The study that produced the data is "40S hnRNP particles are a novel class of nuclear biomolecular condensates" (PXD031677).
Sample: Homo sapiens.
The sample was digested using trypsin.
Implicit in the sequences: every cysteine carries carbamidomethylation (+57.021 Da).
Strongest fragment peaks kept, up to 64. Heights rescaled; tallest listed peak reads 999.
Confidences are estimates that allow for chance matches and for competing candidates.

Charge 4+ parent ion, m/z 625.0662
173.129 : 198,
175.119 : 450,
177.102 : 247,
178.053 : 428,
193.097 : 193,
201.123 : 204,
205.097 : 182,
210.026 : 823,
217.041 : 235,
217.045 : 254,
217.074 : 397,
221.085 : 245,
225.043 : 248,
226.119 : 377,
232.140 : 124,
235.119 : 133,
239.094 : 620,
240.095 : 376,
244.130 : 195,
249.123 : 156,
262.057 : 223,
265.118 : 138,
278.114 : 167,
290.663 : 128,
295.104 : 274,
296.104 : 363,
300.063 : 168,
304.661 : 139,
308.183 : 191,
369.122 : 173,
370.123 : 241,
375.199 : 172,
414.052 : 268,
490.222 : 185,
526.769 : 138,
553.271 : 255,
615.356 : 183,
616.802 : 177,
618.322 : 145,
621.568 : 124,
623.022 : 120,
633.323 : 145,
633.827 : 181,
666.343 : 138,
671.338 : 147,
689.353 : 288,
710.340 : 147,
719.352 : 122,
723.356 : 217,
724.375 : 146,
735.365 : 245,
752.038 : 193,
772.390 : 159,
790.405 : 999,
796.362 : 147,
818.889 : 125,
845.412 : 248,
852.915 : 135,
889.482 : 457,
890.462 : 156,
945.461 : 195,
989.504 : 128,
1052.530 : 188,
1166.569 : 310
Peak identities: y1 +R at 175.119, y3 +AE at 375.199, y4 +D at 490.222, y5 +K at 618.322, y6 +A at 689.353, y7 +T at 790.405, y8 +V at 889.482, y9 +Y at 1052.530, y9 2+ at 526.769, y10 +N at 1166.569, y11 2+ +V at 633.323, y13 2+ +GF at 735.365, y15 2+ +GY at 845.412, y17 2+ +SL at 945.461, y21 3+ at 752.038, b2 +DK at 244.130, b6 2+ at 304.661, b12 2+ at 616.802, b13 2+ +V at 666.343, b14 2+ +N at 723.356, y6-H2O at 671.338, y7-H2O at 772.390, b2-H2O at 226.119, b15-NH3 2+ at 796.362, internal GYG at 278.114, y11 2+ iso1 at 633.827
First choice: DKVAGHSLGYGFVNYVTAKDAER (confidence 99%)
Error: -1.6 ppm
Matched intensity: 42%
Backbone bonds with an ion: 14 of 22
Species: Homo sapiens
Measured neutral mass: 2496.236 Da
Order taken from the database: D1-K2, V3-H6, S7-L8, G9-Y10, G11-F12, A21-E22